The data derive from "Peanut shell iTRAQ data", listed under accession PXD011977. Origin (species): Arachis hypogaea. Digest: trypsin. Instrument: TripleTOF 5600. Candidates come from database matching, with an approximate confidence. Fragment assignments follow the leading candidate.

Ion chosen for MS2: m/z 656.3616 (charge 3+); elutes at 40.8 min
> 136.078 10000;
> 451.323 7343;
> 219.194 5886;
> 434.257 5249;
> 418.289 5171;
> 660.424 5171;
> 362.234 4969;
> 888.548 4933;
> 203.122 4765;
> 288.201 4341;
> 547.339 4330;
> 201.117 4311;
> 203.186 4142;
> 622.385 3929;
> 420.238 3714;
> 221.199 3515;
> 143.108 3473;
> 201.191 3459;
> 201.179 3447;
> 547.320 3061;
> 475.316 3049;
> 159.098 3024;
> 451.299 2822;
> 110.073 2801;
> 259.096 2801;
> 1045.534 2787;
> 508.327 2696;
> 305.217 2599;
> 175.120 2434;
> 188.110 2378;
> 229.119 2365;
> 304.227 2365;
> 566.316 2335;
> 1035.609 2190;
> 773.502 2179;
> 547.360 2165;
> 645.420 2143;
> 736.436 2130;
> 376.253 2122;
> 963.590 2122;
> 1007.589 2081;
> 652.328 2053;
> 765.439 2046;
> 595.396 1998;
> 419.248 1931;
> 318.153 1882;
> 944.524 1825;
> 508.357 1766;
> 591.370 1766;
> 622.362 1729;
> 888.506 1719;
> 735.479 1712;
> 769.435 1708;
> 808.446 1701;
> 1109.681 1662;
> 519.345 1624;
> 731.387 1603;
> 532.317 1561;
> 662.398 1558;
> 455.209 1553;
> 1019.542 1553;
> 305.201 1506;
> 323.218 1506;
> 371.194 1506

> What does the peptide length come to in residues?
12 residues.

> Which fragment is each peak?
imm. Y at 136.078, b1 at 434.257, y1 at 451.323, a2 at 519.345, b2 at 547.339, b3 at 660.424, y5 at 769.435, b4 at 773.502, b5 at 888.548, b6 at 1035.609

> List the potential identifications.
[iTRAQ8plex]-ELLIDFYSSSGK[iTRAQ8plex]
Conf.: very high
Not ruled out: -

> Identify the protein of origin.
Protein argonaute (Ahy_A07g031552, A0A445C479), residues 707 to 718.

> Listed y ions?
y1 and y5.